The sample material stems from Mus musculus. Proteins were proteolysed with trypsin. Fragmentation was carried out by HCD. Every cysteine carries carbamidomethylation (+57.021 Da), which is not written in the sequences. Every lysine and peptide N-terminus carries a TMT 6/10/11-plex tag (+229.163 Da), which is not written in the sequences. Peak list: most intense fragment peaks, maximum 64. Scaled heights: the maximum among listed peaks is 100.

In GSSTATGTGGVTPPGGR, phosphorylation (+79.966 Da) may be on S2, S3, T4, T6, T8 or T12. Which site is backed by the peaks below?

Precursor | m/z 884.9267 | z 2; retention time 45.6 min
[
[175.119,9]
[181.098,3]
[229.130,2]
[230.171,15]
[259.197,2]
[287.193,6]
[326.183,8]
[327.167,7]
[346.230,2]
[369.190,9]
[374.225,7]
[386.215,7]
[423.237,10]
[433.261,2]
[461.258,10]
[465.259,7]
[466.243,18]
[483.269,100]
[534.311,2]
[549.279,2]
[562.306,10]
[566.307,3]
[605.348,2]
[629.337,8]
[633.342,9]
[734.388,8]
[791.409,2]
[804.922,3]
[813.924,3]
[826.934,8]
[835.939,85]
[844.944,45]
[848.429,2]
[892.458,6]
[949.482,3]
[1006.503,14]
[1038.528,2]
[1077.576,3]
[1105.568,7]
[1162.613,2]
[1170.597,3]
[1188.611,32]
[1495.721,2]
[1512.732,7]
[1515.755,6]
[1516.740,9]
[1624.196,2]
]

T12 fits b8 at 892.458, b10 at 1006.503 and b11 at 1105.568; the alternative, T8, fails to. The assignment to T12 agrees with b6 at 734.388, b10 at 1006.503 and b11 at 1105.568, while the assignment to T6 does not. A modification at T12 accounts for b4 at 562.306, b5 at 633.342 and b10 at 1006.503, whereas one at T4 does not. Modified at T12: GSSTATGTGGVT(+79.97)PPGGR.

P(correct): 99%
Explained peaks: 175.119 -> y1, 230.171 -> intact tag, 259.197 -> a1, 287.193 -> b1, 346.230 -> a2, 369.190 -> y4-17, 374.225 -> b2, 386.215 -> y4, 433.261 -> a3, 461.258 -> b3, 466.243 -> y5-17, 483.269 -> y5, 534.311 -> a4, 562.306 -> b4, 566.307 -> y6-98, 605.348 -> a5, 633.342 -> b5, 734.388 -> b6, 791.409 -> b7, 835.939 -> p-98(2+), 892.458 -> b8, 949.482 -> b9, 1006.503 -> b10, 1038.528 -> y12-98, 1077.576 -> a11, 1105.568 -> b11, 1188.611 -> b12-98